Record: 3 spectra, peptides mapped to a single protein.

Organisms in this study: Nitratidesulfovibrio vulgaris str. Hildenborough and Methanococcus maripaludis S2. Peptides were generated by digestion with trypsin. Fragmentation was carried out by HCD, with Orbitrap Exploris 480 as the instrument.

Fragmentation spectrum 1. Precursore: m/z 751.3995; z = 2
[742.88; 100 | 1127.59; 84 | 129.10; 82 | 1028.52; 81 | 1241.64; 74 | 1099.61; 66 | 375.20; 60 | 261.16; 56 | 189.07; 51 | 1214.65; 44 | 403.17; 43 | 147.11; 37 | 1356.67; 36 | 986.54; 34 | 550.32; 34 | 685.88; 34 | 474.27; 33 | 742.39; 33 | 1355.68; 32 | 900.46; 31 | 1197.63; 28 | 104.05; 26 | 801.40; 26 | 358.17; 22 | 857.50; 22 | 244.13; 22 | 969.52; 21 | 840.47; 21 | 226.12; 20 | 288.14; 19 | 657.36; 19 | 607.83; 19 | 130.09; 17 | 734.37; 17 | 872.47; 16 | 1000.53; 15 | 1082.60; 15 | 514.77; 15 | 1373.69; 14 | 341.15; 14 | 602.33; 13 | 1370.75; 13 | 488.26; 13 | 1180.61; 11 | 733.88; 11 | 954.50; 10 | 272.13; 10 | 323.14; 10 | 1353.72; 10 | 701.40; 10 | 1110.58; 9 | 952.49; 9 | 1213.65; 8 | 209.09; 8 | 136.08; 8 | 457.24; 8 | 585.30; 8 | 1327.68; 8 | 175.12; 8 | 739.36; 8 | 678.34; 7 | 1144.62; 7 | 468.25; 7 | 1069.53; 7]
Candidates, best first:
- MGVDIERVQVNNK	high
Interpreted peaks: prec-NH3(2+) at 742.88, b10 at 1127.59, y1-H2O at 129.10, b9 at 1028.52, b11 at 1241.64, y3 at 375.20, y2 at 261.16, b2 at 189.07, y10 at 1214.65, b4 at 403.17, y1 at 147.11, y8 at 986.54, y9(2+) at 550.32, y12(2+) at 685.88, y4 at 474.27, prec-H2O(2+) at 742.39, b12 at 1355.68, b8 at 900.46, y10-NH3 at 1197.63, Imm-M at 104.05, b7 at 801.40, y3-NH3 at 358.17, y7 at 857.50, y2-NH3 at 244.13, y8-NH3 at 969.52, y7-NH3 at 840.47, b3 at 288.14, y11(2+) at 657.36, y10(2+) at 607.83, y1-NH3 at 130.09, a8 at 872.47, a9 at 1000.53, y9-NH3 at 1082.60, b9(2+) at 514.77, y5 at 602.33, y12 at 1370.75, GVD internal at 272.13, y12-NH3 at 1353.72, y6 at 701.40, a11 at 1213.65, y4-NH3 at 457.24, y5-NH3 at 585.30, a12 at 1327.68, b12(2+) at 678.34

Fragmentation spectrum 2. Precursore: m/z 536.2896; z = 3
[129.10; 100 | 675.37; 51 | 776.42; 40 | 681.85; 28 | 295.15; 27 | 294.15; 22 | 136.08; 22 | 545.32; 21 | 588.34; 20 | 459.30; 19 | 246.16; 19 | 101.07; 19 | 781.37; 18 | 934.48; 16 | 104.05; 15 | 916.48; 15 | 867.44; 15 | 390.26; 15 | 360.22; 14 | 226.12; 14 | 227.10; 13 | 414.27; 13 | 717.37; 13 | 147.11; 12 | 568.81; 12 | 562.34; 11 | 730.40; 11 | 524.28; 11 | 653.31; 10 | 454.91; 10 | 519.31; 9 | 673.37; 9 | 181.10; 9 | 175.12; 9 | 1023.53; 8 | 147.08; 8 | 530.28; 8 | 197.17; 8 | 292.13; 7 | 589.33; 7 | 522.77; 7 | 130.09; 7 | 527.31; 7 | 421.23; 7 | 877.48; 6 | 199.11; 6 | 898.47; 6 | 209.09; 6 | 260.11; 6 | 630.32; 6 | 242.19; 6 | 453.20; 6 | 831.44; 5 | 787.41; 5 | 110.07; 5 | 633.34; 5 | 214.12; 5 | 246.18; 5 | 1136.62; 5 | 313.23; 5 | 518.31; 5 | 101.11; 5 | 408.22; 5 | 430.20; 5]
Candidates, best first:
- KIATMQGTTSEVNVK	high
Interpreted peaks: y1-H2O at 129.10, y6 at 675.37, y7 at 776.42, b5 at 545.32, y5 at 588.34, y4 at 459.30, Imm-Q at 101.07, y9 at 934.48, Imm-M at 104.05, y9-H2O at 916.48, y3 at 360.22, b4 at 414.27, y1 at 147.11, b7 at 730.40, b6 at 673.37, prec-H2O(3+) at 530.28, y10-H2O(2+) at 522.77, y1-NH3 at 130.09, b5-H2O at 527.31, y8 at 877.48, b2 at 242.19, b8 at 831.44, y2 at 246.18, b3 at 313.23, a1 at 101.11, SEVN internal at 430.20

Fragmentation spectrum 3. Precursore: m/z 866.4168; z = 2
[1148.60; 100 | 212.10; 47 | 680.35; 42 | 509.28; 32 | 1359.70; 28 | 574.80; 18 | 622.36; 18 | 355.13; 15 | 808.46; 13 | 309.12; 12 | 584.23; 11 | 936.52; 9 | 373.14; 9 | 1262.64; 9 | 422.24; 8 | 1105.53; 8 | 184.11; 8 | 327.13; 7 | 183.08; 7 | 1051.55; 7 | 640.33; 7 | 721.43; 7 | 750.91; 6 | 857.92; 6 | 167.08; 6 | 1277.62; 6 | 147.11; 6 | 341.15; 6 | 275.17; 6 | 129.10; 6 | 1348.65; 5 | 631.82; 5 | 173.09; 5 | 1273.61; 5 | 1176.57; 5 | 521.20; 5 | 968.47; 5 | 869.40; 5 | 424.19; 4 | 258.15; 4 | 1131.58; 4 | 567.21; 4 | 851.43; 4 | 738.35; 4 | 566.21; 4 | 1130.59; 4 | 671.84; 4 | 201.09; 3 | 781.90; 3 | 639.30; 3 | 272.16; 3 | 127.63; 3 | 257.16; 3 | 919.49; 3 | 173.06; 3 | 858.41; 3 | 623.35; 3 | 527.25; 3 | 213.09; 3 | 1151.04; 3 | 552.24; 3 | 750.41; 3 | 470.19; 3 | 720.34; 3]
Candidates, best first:
- EAGDPNPDQSVISFQK	high
Interpreted peaks: y10 at 1148.60, PN internal at 212.10, y12(2+) at 680.35, y4 at 509.28, y12 at 1359.70, y10(2+) at 574.80, y5 at 622.36, b4-H2O at 355.13, y7 at 808.46, b6 at 584.23, y8 at 936.52, b4 at 373.14, y11 at 1262.64, y3 at 422.24, PN-CO internal at 184.11, DPN internal at 327.13, b2-H2O at 183.08, y9 at 1051.55, y6 at 721.43, y1 at 147.11, PDQ internal at 341.15, y2 at 275.17, y1-H2O at 129.10, y11(2+) at 631.82, a2 at 173.09, DPNP internal at 424.19, y2-NH3 at 258.15, y10-NH3 at 1131.58, b6-NH3 at 567.21, y10-H2O at 1130.59, y12-NH3(2+) at 671.84, b2 at 201.09, y2-H2O at 257.16, y8-NH3 at 919.49, GD internal at 173.06, PDQSV internal at 527.25, PNPDQ internal at 552.24, b5 at 470.19
Likely co-fragmented peptide: GITIATAHVEYETATR [z=2] - b3 at 272.16, y7 at 869.40, y8 at 968.47, y9 at 1105.53, y10 at 1176.57, y11 at 1277.62, y12 at 1348.65

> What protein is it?
Amino acid ABC transporter, amino acid-binding protein (DVU_0752, Q72E27, Nitratidesulfovibrio vulgaris).

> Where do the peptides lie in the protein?
MGVDIERVQVNNK (71-83), KIATMQGTTSEVNVK (141-155), EAGDPNPDQSVISFQK (160-175).

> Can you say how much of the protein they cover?
Coverage by residue: 44 of 275 (16%).